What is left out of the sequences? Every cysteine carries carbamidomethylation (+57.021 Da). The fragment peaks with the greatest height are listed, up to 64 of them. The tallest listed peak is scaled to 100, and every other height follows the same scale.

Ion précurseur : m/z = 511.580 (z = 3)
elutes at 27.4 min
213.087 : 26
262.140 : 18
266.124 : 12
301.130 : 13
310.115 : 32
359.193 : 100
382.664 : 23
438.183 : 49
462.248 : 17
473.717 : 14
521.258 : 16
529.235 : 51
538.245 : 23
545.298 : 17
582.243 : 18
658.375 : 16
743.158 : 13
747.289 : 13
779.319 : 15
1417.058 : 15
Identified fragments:
- 213.087: internal PD
- 262.140: y(2)
- 266.124: internal HQ
- 301.130: internal HY
- 310.115: b(3)
- 359.193: y(3)
- 438.183: b(7)++
- 462.248: y(8)++
- 529.235: b(9)-H2O++
- 538.245: b(9)++
- 545.298: y(5)
- 658.375: y(6)
- 747.289: b(6)
Interpretation: GDHYHHQISVPDK [99%]
Molecular formula: C67H97N21O21; Explained intensity: 77%; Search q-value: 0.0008; Organism: Ramazzottius varieornatus; Precursor neutral mass: 1531.718 Da

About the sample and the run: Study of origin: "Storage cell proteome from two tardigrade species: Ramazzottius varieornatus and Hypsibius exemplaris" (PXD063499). Species listed for the study: Ramazzottius varieornatus and Hypsibius exemplaris. Conditions of this sample: material: storage cells; treatment: starved 48 h. Protease used: trypsin. Instrument used: Orbitrap Exploris 480. Fragmentation used: HCD.